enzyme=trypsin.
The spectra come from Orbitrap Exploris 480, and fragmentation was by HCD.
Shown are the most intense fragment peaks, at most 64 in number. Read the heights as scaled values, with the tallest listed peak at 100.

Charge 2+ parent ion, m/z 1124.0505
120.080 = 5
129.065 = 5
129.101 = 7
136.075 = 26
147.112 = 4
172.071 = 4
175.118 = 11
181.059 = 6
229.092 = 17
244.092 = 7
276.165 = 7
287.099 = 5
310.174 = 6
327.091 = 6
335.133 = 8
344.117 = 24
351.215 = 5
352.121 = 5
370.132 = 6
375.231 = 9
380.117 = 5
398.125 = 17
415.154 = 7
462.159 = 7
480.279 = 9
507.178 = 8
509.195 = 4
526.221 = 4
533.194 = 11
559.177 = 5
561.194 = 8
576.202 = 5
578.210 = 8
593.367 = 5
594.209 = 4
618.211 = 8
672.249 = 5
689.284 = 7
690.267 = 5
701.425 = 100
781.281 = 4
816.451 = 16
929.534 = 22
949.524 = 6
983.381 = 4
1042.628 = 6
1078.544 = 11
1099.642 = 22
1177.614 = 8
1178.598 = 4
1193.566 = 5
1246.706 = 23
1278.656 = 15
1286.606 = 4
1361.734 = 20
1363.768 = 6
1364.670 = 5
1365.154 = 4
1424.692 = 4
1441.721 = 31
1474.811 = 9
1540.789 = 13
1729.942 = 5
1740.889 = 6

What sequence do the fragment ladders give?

Precursor: m/z 1124.0505; charge: 2+; neutral mass: 2246.086 Da.

y series, C-terminal residue first, counted from water plus a proton (19.018):
y1 147.112: +128.094 = K
y2 310.174: +163.062 = Y
y4 480.279: +170.105 = possibly A + V, or G + L/I (order not shown)
y5 593.367: +113.088 = L/I
y ion 1078.544: +485.177 = an open gap
y ion 1177.614: +99.070 = V
y ion 1278.656: +101.042 = T
y ion 1441.721: +163.065 = Y
y ion 1540.789: +99.068 = V
y ion 1740.889: +200.100 = possibly L/I + S, or T + V (order not shown)
How far from the last y ion to MH+? 506.20 = an open gap

b series from the N-terminal end, starting value H+ (1.007):
b2 229.092: +228.085 = possibly M + P, or N + N (order not shown)
b3 344.117: +115.025 = D
b4 507.178: +163.061 = Y
b5 594.209: +87.031 = S

Given the precursor mass, the b ion at 594.209 and the y ion at 1540.789 break bonds that are 113.10 apart: L/I

That gives <228.085>DYSLVYTV<485.177>L<170.105>YK; these steps do not settle the rest. L = Leu or Ile.

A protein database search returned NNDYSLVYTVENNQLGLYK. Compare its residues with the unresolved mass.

228.085: NN, 228.086 by calculation
485.177: ENNQ, 485.187 by calculation
170.105: GL, 170.106 by calculation
Total: 2246.086 Da calculated, 2246.086 Da from the precursor.

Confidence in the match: firm, 99%
Ions assigned:
y1 147.112
y2 310.174
y4 480.279
y5 593.367
y9 1078.544
y10 1177.614
y11 1278.656
y12 1441.721
y13 1540.789
y15 1740.889
b2 229.092
b3 344.117
b4 507.178
b5 594.209
y1-H2O 129.101
y12-NH3 1424.692
b3-NH3 327.091
b5-H2O 576.202
b6-H2O 689.284
b6-NH3 690.267
immonium Y 136.075
Probably co-isolated: AGDGNYGYNAATEEYGNM[+15.9949]IDFGILDPTKVTR [z=3] - b2 129.065, y1 175.118, b3 244.092, y2 276.165, y3 375.231, b5 415.154, y6 701.425, y7 816.451, y8 929.534, b10 983.381, y10 1099.642, y11 1246.706, y12 1361.734, y13 1474.811